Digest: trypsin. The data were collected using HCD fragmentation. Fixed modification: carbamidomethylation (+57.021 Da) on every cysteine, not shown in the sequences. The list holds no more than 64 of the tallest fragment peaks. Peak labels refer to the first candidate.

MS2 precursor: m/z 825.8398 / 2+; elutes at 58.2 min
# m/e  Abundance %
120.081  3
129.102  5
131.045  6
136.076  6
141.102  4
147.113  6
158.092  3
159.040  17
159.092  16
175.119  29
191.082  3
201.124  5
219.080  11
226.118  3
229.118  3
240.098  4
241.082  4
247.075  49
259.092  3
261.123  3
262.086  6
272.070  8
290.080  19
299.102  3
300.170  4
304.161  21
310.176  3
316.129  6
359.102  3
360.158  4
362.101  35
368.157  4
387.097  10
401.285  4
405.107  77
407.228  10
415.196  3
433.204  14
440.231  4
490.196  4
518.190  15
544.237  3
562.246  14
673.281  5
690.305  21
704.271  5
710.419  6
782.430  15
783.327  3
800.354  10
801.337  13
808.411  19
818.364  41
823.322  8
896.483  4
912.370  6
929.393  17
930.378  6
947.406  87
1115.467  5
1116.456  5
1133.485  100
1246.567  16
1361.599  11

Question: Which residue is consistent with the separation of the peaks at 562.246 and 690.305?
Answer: The gap equals 128.059 and corresponds to glutamine (Q), which has a residue mass of 128.059.

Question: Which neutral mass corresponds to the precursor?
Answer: By the relation M = (m/z − 1.00728) × 2, M is 1649.665 Da.

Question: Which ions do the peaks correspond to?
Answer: 175.119 -> y1, 304.161 -> y2, 433.204 -> y3, 562.246 -> y4, 690.305 -> y5, 818.364 -> y6, 947.406 -> y7, 1133.485 -> y8, 1246.567 -> y9, 1361.599 -> y10, 159.040 -> b1, 290.080 -> b2, 405.107 -> b3, 518.190 -> b4, 704.271 -> b5, 158.092 -> y1-NH3, 415.196 -> y3-H2O, 544.237 -> y4-H2O, 673.281 -> y5-NH3, 800.354 -> y6-H2O, 801.337 -> y6-NH3, 929.393 -> y7-H2O, 930.378 -> y7-NH3, 1115.467 -> y8-H2O, 1116.456 -> y8-NH3, 272.070 -> b2-H2O, 387.097 -> b3-H2O, 131.045 -> a1, 262.086 -> a2, 490.196 -> a4, 201.124 -> internal-DL-CO, 219.080 -> internal-MD-CO, 229.118 -> internal-DL, 241.082 -> internal-EE-H2O, 247.075 -> internal-MD, 259.092 -> internal-EE, 300.170 -> internal-LW, 316.129 -> internal-WE, 360.158 -> internal-MDL, 159.092 -> immonium W

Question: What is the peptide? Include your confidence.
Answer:
#1 [+43.0058]-DMDLWEQQEEER	99%

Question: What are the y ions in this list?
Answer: y1, y2, y3, y4, y5, y6, y7, y8, y9 and y10.

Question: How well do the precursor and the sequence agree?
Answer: Calculation gives m/z 825.8387, hence an error of +1.4 ppm.

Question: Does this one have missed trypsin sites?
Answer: None.